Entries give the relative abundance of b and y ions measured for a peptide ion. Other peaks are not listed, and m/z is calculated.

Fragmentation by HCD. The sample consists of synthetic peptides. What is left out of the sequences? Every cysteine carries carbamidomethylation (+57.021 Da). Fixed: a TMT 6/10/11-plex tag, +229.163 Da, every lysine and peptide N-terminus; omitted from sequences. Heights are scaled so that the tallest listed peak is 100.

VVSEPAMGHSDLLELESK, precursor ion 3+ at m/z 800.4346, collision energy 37
(329.239 18) "b1" / (376.276 25) "y1" / (428.307 16) "b2"
(463.308 44) "y2" / (515.339 11) "b3" / (569.300 19) "b9²⁺"
(592.350 40) "y3" / (612.816 15) "b10²⁺" / (644.382 59) "b4"
(670.329 100) "b11²⁺" / (700.385 3) "y10²⁺" / (705.434 43) "y4"
(726.871 28) "b12²⁺" / (728.896 1) "y11²⁺" / (741.434 8) "b5"
(783.413 8) "b13²⁺" / (812.472 39) "b6" / (834.477 46) "y5"
(847.935 10) "b14²⁺" / (878.461 4) "y14²⁺" / (904.477 2) "b15²⁺"
(943.512 25) "b7" / (947.561 33) "y6" / (1000.534 47) "b8"
(1060.645 12) "y7" / (1137.592 2) "b9" / (1175.672 11) "y8"
(1262.704 16) "y9" / (1456.785 2) "y11"

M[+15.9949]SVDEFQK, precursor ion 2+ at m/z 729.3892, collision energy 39
(376.276 100) "y1" / (377.206 20) "b1" / (464.238 10) "b2"
(504.334 40) "y2" / (563.306 3) "b3" / (651.403 35) "y3"
(678.333 8) "b4" / (780.445 50) "y4" / (807.376 5) "b5"
(895.472 22) "y5" / (954.444 2) "b6" / (994.541 24) "y6"
(1081.573 24) "y7"

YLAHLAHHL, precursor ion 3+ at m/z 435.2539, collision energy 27
(132.102 6) "y1" / (269.161 49) "y2" / (295.674 4) "y5²⁺"
(357.710 68) "b4²⁺" / (364.204 16) "y6²⁺" / (393.234 7) "b1"
(399.722 1) "y7²⁺" / (406.220 13) "y3" / (414.252 24) "b5²⁺"
(449.771 25) "b6²⁺" / (477.257 33) "y4" / (506.318 24) "b2"
(518.300 65) "b7²⁺" / (577.355 100) "b3" / (586.830 17) "b8²⁺"
(590.341 38) "y5" / (714.414 17) "b4" / (727.400 4) "y6"
(798.437 1) "y7" / (827.498 8) "b5" / (898.535 26) "b6"
(1035.594 3) "b7"

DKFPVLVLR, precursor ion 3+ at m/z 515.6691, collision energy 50
(175.119 100) "y1" / (288.203 11) "y2" / (345.197 63) "b1"
(351.731 35) "b2²⁺" / (387.271 10) "y3" / (425.265 77) "b3²⁺"
(473.792 29) "b4²⁺" / (500.355 12) "y4" / (523.326 30) "b5²⁺"
(579.868 3) "b6²⁺" / (599.424 5) "y5" / (600.905 2) "y8²⁺"
(696.477 23) "y6" / (702.455 7) "b2" / (843.545 7) "y7"
(849.523 6) "b3" / (946.576 2) "b4" / (1158.729 1) "b6"

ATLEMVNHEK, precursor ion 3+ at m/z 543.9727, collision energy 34
(301.207 13) "b1" / (321.692 22) "y3²⁺" / (376.276 55) "y1"
(378.714 7) "y4²⁺" / (402.255 21) "b2" / (505.318 67) "y2"
(515.339 27) "b3" / (563.300 1) "b8²⁺" / (642.377 21) "y3"
(644.382 100) "b4" / (756.420 17) "y4" / (775.422 55) "b5"
(855.489 4) "y5" / (874.491 15) "b6" / (988.534 14) "b7"
(1115.572 2) "y7"

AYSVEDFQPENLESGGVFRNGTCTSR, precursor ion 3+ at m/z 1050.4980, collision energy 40
(175.119 32) "y1" / (262.151 8) "y2" / (301.207 51) "b1"
(363.199 5) "y3" / (464.271 30) "b2" / (523.229 5) "y4"
(551.303 47) "b3" / (624.277 3) "y5" / (627.804 2) "y11²⁺"
(650.371 31) "b4" / (656.315 4) "y12²⁺" / (681.298 13) "y6"
(699.831 19) "y13²⁺" / (779.414 24) "b5" / (795.341 15) "y7"
(877.916 9) "y16²⁺" / (894.441 100) "b6" / (990.963 9) "y18²⁺"
(1041.509 22) "b7" / (1128.527 22) "y20²⁺" / (1169.568 25) "b8"
(1488.188 3) "b25²⁺"

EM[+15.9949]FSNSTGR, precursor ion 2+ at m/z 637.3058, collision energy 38
(175.119 100) "y1" / (232.140 28) "y2" / (333.188 20) "y3"
(359.213 97) "b1" / (420.220 20) "y4" / (506.248 18) "b2"
(534.263 25) "y5" / (621.295 36) "y6" / (653.317 15) "b3"
(740.349 10) "b4" / (768.363 46) "y7" / (854.392 20) "b5"
(915.399 15) "y8" / (941.424 14) "b6"